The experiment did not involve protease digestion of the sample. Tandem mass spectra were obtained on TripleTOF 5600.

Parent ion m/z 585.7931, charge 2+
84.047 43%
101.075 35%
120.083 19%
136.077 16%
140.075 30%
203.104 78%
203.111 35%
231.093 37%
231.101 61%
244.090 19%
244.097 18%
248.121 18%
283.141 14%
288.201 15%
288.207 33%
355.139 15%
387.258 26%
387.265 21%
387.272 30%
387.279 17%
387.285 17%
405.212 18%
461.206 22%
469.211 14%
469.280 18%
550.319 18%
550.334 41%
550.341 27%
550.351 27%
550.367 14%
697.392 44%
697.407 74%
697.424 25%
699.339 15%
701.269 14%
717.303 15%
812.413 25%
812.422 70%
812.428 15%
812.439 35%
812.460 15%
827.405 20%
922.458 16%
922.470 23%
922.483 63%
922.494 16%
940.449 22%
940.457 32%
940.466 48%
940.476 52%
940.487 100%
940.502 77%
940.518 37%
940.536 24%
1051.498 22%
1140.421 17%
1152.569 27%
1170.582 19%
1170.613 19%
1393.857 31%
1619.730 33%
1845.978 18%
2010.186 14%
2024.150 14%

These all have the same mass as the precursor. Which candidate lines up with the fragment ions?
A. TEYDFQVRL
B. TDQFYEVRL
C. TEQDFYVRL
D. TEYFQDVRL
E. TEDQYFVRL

The answer is C. b and y ions matched to peaks: 4 for A, 2 for B, 7 for C, 4 for D and 5 for E.

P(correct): 99%
Fragment matches: {"288.201": "y2", "387.272": "y3", "550.334": "y4", "697.407": "y5", "812.428": "y6", "940.487": "y7", "231.101": "b2", "922.483": "y7-H2O", "203.104": "a2", "1170.582": "precursor", "120.083": "imm F", "136.077": "imm Y"}